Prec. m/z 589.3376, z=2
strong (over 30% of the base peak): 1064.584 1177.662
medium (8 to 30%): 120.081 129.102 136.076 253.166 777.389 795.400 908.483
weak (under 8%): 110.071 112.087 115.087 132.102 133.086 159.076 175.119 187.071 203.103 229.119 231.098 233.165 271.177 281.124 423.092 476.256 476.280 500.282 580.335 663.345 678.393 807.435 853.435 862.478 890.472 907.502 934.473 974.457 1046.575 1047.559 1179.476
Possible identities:
1. IRTEYNLRL (almost certain, 99%)
Molecular formula: C52H88N16O15
Monoisotopic mass: 1176.6615 Da
Mass error: -0.7 ppm
Matched intensity: 75%
Source protein: Plectin (PLEC, Q15149)
Taxon: Homo sapiens
Precursor neutral mass: 1176.661 Da
Order taken from the database: none
Fragment ions:
immonium R-NH3 112.087
y1 132.102
immonium Y 136.076
int(TE-CO) 203.103
int(TE) 231.098
b2-NH3 253.166
y2-NH3 271.177
b4 500.282
parent-H2O++ 580.335
b5 663.345
y5 678.393
b6 777.389
y6 807.435
a7 862.478
b7 890.472
y7 908.483
b8 1046.575
y8-NH3 1047.559
y8 1064.584
parent 1177.662

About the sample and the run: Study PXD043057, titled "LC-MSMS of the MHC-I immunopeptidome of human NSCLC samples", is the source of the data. Sample organism: Homo sapiens. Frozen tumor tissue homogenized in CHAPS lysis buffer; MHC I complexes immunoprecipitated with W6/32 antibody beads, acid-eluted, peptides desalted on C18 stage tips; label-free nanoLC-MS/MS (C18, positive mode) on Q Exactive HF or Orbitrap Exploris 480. Recorded for this sample: material: lung tumor tissue; clinical group: non-small cell lung carcinoma; extract: MHC class I immunoprecipitation (W6/32), eluted peptides. There was no protease digestion in this experiment.